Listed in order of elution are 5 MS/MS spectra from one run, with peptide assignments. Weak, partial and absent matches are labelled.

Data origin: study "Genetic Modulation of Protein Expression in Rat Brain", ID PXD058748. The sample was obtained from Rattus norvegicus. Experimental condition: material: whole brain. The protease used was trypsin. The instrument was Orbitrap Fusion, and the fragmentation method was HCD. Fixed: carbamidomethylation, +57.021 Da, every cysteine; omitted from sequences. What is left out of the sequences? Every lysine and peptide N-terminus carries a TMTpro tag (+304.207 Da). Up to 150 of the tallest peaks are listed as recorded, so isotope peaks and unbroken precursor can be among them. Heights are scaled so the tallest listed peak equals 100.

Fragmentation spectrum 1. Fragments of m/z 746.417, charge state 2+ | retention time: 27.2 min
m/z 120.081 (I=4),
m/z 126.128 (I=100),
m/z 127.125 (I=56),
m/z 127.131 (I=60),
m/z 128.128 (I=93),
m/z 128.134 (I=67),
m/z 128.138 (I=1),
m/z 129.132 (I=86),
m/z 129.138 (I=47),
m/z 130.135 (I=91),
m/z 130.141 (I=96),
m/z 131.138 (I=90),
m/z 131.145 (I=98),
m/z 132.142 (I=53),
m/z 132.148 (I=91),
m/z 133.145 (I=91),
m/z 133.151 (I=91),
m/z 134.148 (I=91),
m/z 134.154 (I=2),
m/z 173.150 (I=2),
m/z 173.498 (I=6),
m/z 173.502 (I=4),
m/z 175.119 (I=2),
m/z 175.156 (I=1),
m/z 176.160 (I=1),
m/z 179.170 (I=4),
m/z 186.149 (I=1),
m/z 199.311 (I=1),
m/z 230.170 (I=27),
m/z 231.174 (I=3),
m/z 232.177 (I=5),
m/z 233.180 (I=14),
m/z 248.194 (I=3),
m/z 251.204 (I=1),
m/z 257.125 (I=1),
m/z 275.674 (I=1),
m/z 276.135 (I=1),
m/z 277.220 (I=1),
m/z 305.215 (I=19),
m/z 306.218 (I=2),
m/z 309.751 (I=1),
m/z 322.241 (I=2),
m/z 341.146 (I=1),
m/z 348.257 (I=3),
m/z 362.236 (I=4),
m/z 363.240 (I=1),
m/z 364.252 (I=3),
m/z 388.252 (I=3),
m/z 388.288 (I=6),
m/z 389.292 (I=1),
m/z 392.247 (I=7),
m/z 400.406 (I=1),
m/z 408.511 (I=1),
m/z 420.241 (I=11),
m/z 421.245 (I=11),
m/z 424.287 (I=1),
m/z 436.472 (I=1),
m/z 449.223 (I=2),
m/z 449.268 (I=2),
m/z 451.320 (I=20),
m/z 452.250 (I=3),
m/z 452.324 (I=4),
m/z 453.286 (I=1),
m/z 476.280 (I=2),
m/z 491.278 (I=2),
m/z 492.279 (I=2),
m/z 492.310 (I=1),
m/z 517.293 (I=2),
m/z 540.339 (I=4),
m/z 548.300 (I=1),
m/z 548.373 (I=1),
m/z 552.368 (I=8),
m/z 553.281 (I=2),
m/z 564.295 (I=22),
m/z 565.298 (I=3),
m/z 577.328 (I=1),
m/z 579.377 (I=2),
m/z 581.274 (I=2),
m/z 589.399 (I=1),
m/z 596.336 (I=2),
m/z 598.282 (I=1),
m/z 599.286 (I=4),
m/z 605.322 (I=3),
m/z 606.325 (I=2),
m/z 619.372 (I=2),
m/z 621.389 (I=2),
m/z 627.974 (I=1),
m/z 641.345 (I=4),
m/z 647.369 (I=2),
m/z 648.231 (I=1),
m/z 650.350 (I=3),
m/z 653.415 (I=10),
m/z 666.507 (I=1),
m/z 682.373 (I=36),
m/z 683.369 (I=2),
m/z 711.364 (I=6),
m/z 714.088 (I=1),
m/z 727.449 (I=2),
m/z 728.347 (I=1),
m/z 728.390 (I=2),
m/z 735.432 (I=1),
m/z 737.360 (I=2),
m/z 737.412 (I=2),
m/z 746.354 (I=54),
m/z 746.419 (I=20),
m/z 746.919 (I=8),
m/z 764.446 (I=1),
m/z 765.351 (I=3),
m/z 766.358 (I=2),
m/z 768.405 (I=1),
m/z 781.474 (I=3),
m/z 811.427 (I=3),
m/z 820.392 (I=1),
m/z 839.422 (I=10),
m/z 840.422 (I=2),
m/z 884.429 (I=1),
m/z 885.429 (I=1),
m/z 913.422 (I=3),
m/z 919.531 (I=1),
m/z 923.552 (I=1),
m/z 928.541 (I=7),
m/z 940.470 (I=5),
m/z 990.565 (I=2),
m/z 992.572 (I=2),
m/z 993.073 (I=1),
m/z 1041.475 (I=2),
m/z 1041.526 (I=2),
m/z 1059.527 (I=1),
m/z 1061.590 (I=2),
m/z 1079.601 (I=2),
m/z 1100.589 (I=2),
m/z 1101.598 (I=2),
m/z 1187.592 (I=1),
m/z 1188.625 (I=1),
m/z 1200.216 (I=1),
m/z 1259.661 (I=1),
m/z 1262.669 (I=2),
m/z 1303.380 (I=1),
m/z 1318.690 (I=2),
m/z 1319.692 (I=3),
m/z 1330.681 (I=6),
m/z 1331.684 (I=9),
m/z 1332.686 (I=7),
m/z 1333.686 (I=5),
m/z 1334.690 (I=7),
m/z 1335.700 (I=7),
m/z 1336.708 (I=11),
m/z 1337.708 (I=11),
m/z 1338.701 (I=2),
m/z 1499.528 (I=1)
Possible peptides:
1. M[Oxidation]STAQTTK (prob. 40%)
Observed mass: 1490.819 Da
Assigned peaks: y1 (451.320); y2 (552.368); y3 (653.415); y4 (781.474); b1 (452.250); b4 (711.364); b5 (839.422); b6 (940.470); b7 (1041.526); y4-NH3 (764.446); b4-CH4SO (647.369); a4 (683.369); a5 (811.427); precursor-H2O²⁺ (737.412); precursor²⁺ (746.419); intact tag (305.215); reporter (126.128); reporter (127.125); reporter (127.131); reporter (128.128); reporter (128.134); reporter (128.138); reporter (129.132); reporter (129.138); reporter (130.135); reporter (130.141); reporter (131.138); reporter (131.145); reporter (132.142); reporter (132.148); reporter (133.145); reporter (133.151); reporter (134.148); reporter (134.154); intact tag+i (306.218); y1+i (452.324); precursor²⁺+i (746.919); b5+i (840.422)

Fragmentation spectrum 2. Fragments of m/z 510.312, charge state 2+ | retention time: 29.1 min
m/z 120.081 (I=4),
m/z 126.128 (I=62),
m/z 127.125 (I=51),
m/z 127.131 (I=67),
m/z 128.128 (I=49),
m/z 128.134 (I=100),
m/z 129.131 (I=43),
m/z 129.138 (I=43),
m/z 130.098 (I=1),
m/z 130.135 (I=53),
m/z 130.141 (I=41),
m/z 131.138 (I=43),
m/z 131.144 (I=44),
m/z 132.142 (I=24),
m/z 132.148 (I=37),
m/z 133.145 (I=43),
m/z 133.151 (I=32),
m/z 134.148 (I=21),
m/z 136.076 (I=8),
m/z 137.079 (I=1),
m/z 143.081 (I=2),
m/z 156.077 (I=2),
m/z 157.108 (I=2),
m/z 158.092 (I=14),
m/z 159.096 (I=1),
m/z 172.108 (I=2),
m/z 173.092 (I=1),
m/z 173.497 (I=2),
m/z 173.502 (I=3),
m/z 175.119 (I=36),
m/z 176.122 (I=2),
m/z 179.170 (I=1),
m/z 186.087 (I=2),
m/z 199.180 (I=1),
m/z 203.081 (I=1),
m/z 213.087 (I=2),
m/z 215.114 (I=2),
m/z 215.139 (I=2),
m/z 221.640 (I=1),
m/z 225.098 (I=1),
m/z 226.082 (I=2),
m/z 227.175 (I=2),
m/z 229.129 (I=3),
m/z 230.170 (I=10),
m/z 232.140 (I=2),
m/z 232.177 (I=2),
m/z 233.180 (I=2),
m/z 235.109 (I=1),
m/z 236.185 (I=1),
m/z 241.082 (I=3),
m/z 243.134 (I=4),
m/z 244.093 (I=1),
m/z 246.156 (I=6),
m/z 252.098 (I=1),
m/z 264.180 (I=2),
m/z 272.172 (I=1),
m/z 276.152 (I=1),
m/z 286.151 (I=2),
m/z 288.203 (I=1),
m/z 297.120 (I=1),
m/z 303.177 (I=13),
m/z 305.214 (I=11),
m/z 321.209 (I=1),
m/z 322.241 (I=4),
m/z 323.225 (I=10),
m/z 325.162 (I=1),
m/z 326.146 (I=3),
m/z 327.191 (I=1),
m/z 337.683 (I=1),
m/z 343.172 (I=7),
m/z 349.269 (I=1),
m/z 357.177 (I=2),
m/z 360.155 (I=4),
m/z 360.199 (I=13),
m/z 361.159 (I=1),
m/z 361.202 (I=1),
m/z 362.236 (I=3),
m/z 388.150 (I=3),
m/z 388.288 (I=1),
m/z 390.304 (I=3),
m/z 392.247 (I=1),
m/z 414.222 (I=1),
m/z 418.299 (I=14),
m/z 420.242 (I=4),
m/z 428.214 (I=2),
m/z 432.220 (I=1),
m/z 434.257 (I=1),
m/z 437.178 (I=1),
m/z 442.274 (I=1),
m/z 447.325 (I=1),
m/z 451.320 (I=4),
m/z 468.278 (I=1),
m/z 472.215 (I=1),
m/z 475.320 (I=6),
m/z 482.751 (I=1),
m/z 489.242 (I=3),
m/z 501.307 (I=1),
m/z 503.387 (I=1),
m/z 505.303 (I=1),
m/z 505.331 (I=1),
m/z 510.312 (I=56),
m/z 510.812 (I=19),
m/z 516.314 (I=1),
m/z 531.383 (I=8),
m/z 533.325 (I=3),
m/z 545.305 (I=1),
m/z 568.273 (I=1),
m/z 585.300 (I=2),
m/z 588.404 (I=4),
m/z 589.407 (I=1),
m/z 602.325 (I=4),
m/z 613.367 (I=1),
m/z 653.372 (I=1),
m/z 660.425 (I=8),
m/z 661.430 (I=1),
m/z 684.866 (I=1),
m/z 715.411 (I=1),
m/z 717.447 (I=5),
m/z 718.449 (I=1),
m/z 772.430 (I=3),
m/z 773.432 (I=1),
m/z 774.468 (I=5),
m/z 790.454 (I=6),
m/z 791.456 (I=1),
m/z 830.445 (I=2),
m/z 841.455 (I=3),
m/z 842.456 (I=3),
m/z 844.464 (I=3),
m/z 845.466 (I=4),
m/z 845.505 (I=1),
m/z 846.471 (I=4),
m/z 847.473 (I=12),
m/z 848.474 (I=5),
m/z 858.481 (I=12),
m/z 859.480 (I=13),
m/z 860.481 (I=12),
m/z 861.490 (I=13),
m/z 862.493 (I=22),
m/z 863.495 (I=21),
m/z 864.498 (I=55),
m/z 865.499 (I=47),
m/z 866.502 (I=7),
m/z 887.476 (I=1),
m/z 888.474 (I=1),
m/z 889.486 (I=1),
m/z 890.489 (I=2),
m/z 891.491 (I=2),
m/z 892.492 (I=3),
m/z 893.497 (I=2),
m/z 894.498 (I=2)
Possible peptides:
1. GLLEAGR (prob. 75%)
Observed mass: 1018.609 Da
Assigned peaks: y1 (175.119); y2 (232.140); y3 (303.177); y4 (432.220); y5 (545.305); b1 (362.236); b2 (475.320); b3 (588.404); b4 (717.447); b6 (845.505); y1-H2O (157.108); y1-NH3 (158.092); y2-NH3 (215.114); y3-NH3 (286.151); a2 (447.325); precursor-H2O²⁺ (501.307); precursor²⁺ (510.312); intact tag (305.214); reporter (126.128); reporter (127.125); reporter (127.131); reporter (128.128); reporter (128.134); reporter (129.131); reporter (129.138); reporter (130.135); reporter (130.141); reporter (131.138); reporter (131.144); reporter (132.142); reporter (132.148); reporter (133.145); reporter (133.151); reporter (134.148); y1-NH3+i (159.096); y1+i (176.122); precursor²⁺+i (510.812); b3+i (589.407); b4+i (718.449)

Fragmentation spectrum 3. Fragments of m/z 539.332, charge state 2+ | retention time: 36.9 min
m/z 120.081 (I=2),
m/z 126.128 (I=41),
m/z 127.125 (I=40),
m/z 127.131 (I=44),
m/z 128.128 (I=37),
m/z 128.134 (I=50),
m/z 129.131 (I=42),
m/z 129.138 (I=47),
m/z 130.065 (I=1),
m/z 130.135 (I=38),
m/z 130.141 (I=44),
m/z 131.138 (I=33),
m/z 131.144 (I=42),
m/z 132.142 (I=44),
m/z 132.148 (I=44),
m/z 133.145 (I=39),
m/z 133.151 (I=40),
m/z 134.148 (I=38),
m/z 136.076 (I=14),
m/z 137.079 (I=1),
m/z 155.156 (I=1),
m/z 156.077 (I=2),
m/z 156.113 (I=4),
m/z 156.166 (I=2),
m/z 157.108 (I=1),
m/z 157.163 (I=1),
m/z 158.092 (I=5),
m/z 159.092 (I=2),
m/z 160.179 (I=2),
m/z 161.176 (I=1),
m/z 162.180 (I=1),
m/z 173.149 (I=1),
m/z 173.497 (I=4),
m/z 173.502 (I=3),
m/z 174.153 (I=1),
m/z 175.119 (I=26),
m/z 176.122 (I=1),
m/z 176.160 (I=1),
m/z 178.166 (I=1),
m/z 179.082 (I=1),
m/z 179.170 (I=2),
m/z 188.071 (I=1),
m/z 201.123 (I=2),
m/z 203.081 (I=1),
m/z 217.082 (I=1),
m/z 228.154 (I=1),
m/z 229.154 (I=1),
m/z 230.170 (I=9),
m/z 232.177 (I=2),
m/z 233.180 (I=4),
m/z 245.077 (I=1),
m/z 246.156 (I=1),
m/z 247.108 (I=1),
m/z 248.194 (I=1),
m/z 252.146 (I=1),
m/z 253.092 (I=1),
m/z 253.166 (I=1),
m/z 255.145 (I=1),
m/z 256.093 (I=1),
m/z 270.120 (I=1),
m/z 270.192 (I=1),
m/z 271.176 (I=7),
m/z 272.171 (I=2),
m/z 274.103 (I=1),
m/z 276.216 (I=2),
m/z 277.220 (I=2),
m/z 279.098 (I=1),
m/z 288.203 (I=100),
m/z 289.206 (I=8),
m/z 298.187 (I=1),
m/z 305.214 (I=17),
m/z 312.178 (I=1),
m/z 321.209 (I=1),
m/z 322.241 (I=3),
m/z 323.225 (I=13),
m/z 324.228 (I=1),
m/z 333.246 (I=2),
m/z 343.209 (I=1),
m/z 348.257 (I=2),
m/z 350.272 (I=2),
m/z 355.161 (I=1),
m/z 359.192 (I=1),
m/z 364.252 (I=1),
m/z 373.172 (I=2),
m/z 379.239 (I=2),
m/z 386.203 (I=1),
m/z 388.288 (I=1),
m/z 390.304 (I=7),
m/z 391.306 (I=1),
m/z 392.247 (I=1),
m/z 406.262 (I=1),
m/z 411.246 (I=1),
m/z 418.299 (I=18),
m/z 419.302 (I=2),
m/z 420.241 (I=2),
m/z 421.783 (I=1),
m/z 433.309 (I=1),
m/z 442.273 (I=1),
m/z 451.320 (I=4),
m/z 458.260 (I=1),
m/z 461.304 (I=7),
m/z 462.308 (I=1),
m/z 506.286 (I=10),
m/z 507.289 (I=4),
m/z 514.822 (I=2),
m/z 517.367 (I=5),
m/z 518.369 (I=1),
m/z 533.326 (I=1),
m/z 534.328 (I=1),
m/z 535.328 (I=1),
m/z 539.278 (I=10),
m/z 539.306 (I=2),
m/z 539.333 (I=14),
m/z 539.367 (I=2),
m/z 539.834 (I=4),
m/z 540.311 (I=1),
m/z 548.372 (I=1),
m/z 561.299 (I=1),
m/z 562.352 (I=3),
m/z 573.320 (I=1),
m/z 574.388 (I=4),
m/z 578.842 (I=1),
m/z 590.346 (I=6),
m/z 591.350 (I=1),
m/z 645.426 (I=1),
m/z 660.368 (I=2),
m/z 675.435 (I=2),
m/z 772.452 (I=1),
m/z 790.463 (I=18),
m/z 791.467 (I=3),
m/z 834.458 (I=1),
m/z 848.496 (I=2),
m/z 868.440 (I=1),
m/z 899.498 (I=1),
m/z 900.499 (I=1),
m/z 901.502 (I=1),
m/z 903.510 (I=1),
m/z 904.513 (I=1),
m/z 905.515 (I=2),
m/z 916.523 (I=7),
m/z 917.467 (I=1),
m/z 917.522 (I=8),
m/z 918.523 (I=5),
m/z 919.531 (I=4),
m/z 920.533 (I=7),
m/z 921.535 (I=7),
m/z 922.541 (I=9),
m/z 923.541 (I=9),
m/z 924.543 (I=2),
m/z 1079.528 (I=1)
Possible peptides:
1. IVGTDIR (prob. 75%)
Observed mass: 1076.649 Da
Assigned peaks: y1 (175.119); y2 (288.203); y5 (561.299); y6 (660.368); b1 (418.299); b2 (517.367); b3 (574.388); b4 (675.435); b5 (790.463); y1-H2O (157.108); y1-NH3 (158.092); y2-H2O (270.192); y2-NH3 (271.176); y3-NH3 (386.203); b5-H2O (772.452); a1 (390.304); precursor²⁺ (539.333); int TD (217.082); int GTD-H2O (256.093); int GTD (274.103); int VGTD (373.172); intact tag (305.214); reporter (126.128); reporter (127.125); reporter (127.131); reporter (128.128); reporter (128.134); reporter (129.131); reporter (129.138); reporter (130.135); reporter (130.141); reporter (131.138); reporter (131.144); reporter (132.142); reporter (132.148); reporter (133.145); reporter (133.151); reporter (134.148); y1+i (176.122); y2+i (289.206); a1+i (391.306); b1+i (419.302); b2+i (518.369); precursor²⁺+i (539.834); b5+i (791.467)

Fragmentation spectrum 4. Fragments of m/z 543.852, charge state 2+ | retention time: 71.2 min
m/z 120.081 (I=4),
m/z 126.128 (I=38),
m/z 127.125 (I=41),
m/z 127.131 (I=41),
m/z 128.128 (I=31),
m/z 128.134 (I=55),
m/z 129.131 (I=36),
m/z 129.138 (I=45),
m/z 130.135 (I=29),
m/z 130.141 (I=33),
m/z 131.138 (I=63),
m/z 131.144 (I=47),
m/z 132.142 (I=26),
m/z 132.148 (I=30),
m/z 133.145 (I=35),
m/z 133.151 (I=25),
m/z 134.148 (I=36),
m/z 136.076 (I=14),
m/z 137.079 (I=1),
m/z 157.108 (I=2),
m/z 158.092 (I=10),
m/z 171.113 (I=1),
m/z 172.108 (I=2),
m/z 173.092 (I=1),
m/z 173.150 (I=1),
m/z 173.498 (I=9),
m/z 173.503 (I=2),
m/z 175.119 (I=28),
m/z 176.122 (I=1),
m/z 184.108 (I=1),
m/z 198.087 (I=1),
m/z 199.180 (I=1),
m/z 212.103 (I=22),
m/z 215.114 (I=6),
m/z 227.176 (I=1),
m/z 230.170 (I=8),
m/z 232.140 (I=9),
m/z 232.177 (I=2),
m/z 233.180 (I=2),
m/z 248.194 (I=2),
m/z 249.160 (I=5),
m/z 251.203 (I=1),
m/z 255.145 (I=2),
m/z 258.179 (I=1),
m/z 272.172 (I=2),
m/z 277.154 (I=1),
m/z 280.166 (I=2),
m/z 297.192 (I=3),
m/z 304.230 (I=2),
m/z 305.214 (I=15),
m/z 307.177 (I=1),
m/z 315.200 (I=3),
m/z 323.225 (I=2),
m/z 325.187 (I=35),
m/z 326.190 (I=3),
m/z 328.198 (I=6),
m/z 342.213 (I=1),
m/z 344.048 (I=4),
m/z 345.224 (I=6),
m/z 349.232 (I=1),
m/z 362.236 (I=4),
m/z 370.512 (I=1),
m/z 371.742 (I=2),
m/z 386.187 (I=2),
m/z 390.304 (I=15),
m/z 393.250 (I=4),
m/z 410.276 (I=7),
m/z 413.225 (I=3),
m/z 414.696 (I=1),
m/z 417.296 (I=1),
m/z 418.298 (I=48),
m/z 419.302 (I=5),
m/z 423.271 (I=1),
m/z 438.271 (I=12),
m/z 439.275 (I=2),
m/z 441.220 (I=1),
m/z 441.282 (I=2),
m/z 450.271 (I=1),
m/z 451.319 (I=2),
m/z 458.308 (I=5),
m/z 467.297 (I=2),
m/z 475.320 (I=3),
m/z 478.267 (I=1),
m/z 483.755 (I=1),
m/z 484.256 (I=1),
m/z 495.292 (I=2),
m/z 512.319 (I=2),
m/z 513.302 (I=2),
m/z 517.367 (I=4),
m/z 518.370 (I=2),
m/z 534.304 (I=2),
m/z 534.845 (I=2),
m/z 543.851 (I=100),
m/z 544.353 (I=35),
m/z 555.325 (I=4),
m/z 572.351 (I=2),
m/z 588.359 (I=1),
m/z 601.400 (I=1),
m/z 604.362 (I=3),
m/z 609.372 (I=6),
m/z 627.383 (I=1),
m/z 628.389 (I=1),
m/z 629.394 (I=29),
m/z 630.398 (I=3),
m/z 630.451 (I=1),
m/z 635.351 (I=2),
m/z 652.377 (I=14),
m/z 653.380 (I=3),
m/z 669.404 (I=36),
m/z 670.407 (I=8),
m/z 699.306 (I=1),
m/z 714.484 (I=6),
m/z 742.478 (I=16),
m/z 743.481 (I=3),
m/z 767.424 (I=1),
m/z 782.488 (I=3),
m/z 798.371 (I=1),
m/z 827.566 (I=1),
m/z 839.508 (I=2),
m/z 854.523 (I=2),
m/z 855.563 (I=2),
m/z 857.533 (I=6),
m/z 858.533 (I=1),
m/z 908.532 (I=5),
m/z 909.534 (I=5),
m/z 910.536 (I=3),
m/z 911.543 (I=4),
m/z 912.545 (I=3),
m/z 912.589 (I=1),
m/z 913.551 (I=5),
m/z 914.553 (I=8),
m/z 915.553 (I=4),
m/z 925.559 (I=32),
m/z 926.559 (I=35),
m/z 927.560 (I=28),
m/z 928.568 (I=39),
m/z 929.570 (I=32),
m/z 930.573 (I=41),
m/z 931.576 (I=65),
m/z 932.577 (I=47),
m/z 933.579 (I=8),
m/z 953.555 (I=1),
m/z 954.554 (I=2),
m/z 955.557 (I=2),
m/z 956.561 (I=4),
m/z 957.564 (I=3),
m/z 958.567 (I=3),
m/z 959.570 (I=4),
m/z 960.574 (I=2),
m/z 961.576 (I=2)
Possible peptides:
1. LPNLLGR (prob. 95%)
Modified residues: only the fixed ones
Elemental formula: C43[13C]7H88N12[15N]2O12
Observed mass: 1085.689 Da
Order not shown by the fragments: none
Assigned peaks: y1 (175.119); y2 (232.140); y3 (345.224); y4 (458.308); y5 (572.351); y6 (669.404); b1 (418.298); b3 (629.394); b4 (742.478); b5 (855.563); b6 (912.589); y1-H2O (157.108); y1-NH3 (158.092); y2-NH3 (215.114); y3-NH3 (328.198); y4-NH3 (441.282); y5-NH3 (555.325); y6-NH3 (652.377); a1 (390.304); a3 (601.400); a4 (714.484); a5 (827.566); precursor-H2O²⁺ (534.845); precursor²⁺ (543.851); int PNL (325.187); int PNLL (438.271); int PNLLG (495.292); intact tag (305.214); reporter (126.128); reporter (127.125); reporter (127.131); reporter (128.128); reporter (128.134); reporter (129.131); reporter (129.138); reporter (130.135); reporter (130.141); reporter (131.138); reporter (131.144); reporter (132.142); reporter (132.148); reporter (133.145); reporter (133.151); reporter (134.148); y1+i (176.122); int PNL+i (326.190); b1+i (419.302); int PNLL+i (439.275); precursor²⁺+i (544.353); b3+i (630.398); y6-NH3+i (653.380); y6+i (670.407); b4+i (743.481)
Likely co-fragmented peptide: IVITVVEEHER, 3+, precursor 543.32. Ions: y3 (441.220); b2 (517.367); b3 (630.451); y5 (699.306); y6 (798.371)

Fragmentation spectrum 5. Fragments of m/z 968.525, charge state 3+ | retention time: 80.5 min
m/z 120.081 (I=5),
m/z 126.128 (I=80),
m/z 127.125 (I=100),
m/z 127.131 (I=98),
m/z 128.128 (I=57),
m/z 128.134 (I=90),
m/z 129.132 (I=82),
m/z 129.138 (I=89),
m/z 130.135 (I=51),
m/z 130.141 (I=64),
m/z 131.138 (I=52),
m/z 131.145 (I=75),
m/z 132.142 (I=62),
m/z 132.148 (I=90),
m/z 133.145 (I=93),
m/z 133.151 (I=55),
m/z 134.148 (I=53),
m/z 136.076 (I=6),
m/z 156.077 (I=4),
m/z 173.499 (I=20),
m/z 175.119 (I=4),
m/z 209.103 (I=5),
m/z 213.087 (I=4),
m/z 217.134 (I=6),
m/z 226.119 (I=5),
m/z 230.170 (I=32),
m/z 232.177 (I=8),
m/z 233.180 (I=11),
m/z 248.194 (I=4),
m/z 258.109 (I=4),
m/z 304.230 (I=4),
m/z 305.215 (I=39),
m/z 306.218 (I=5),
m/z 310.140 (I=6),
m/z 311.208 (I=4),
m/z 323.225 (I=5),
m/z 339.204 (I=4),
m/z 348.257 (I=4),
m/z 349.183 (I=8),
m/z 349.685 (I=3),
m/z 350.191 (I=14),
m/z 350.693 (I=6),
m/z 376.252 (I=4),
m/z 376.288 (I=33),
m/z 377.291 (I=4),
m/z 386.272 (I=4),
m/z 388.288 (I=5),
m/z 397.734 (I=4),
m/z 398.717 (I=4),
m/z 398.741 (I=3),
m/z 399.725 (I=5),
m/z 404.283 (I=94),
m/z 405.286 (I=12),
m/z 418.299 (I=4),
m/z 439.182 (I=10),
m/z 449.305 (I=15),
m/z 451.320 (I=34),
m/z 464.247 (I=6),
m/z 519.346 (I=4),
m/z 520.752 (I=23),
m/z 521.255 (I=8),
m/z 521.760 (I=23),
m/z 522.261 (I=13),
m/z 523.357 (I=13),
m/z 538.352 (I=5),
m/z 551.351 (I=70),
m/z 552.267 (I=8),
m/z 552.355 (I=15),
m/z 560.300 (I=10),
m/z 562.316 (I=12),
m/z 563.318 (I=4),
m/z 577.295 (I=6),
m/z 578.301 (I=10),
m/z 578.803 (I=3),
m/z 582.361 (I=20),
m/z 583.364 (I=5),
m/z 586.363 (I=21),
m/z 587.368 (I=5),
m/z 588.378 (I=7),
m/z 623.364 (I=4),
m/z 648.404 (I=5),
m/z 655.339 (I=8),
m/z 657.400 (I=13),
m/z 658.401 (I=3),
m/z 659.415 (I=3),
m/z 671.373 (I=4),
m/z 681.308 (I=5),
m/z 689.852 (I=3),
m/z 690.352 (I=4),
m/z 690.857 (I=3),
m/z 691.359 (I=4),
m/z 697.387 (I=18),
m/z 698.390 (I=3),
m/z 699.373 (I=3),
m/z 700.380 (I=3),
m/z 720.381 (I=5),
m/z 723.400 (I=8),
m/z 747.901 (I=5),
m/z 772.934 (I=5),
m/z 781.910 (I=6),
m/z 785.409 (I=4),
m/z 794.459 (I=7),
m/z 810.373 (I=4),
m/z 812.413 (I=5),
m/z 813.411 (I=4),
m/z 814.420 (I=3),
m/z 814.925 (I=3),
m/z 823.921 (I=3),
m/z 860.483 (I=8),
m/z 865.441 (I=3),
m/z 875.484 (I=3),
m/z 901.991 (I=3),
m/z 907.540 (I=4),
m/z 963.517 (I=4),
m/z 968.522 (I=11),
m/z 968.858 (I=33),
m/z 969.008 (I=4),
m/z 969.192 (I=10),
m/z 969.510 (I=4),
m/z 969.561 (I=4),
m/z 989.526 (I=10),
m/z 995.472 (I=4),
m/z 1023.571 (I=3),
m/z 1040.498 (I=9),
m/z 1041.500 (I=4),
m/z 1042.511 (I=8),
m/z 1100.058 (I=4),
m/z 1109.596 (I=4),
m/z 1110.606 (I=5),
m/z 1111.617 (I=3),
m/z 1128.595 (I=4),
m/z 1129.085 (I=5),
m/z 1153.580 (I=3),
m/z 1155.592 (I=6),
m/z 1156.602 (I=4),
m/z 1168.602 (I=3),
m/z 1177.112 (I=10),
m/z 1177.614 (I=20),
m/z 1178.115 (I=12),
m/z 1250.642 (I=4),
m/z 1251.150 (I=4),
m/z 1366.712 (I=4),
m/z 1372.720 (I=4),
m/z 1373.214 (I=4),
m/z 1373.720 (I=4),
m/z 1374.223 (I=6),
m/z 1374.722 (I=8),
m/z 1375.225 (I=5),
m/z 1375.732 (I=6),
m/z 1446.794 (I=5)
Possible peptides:
1. VFPPDEIEQVSNKDDMK (prob. 98%)
Modified residues: only the fixed ones
Elemental formula: C110[13C]21H210N24[15N]6O40S
Observed mass: 2902.553 Da
Order not shown by the fragments: P4-D5, I7-Q9, S11-K13
Assigned peaks: y1 (451.320); y2 (582.361); y3 (697.387); y4 (812.413); y7²⁺ (723.400); y8²⁺ (772.934); y14²⁺ (1128.595); y15²⁺ (1177.112); y16²⁺ (1250.642); b1 (404.283); b2 (551.351); b3 (648.404); b5 (860.483); b6 (989.526); y6-NH3²⁺ (671.373); y15-NH3²⁺ (1168.602); a1 (376.288); a2 (523.357); precursor³⁺ (968.522); int PPD (310.140); int PPDE (439.182); int PPDEI (552.267); int PPDEIE (681.308); immonium F (120.081); intact tag (305.215); reporter (126.128); reporter (127.125); reporter (127.131); reporter (128.128); reporter (128.134); reporter (129.132); reporter (129.138); reporter (130.135); reporter (130.141); reporter (131.138); reporter (131.145); reporter (132.142); reporter (132.148); reporter (133.145); reporter (133.151); reporter (134.148); intact tag+i (306.218); a1+i (377.291); b1+i (405.286); b2+i (552.355); y2+i (583.364); y3+i (698.390); y4+i (813.411); y4+2i (814.420); precursor³⁺+i (968.858); precursor³⁺+2i (969.192); y15²⁺+i (1177.614); y15²⁺+2i (1178.115); y16²⁺+i (1251.150)